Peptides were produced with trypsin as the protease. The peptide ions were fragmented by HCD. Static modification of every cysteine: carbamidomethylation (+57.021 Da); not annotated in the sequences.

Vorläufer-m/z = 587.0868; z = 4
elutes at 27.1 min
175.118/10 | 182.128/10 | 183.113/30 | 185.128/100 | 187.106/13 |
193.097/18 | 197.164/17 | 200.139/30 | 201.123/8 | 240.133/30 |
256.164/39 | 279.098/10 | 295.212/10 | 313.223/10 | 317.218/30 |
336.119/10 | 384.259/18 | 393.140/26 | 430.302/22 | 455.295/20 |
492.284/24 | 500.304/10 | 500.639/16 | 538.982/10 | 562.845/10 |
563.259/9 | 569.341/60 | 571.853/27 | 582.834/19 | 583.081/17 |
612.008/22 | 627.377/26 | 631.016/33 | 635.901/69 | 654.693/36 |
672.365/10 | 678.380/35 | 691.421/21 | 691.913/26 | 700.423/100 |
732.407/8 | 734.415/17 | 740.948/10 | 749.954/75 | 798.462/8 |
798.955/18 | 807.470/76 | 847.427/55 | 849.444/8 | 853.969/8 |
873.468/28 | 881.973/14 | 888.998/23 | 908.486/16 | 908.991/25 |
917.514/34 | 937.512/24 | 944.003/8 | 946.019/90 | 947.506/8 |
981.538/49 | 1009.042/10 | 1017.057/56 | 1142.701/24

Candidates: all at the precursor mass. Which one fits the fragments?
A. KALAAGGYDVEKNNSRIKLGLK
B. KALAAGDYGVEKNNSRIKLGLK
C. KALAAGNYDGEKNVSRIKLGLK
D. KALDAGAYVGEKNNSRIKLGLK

Option: A; peptide: KALAAGGYDVEKNNSRIKLGLK. A count of matched b and y ions gives 25 for A, 21 for B, 14 for C and 10 for D.

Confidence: 99%
Fragment assignments: 182.128 (b2-H2O) | 183.113 (b2-NH3) | 185.128 (internal-AL) | 200.139 (b2) | 256.164 (internal-ALA) | 279.098 (internal-YD) | 295.212 (b3-H2O) | 313.223 (b3) | 317.218 (y3) | 336.119 (internal-GYD) | 384.259 (b4) | 393.140 (internal-GGYD) | 430.302 (y4) | 455.295 (b5) | 500.304 (y13³⁺) | 500.639 (y13³⁺ M+1) | 562.845 (y10-H2O²⁺) | 569.341 (b7) | 571.853 (y10²⁺) | 582.834 (precursor-NH3⁴⁺) | 583.081 (precursor-NH3⁴⁺ M+1) | 612.008 (y16³⁺) | 631.016 (y17³⁺) | 635.901 (y11²⁺) | 654.693 (y18³⁺) | 678.380 (y19³⁺) | 691.421 (y12-H2O²⁺) | 691.913 (y12-NH3²⁺) | 700.423 (y12²⁺) | 732.407 (b8) | 740.948 (y13-H2O²⁺) | 749.954 (y13²⁺) | 798.462 (y14-H2O²⁺) | 798.955 (y14-NH3²⁺) | 807.470 (y14²⁺) | 847.427 (b9) | 888.998 (y15²⁺) | 908.991 (y16-NH3²⁺) | 917.514 (y16²⁺) | 937.512 (y17-NH3²⁺) | 946.019 (y17²⁺) | 981.538 (y18²⁺) | 1017.057 (y19²⁺) | 1142.701 (y10)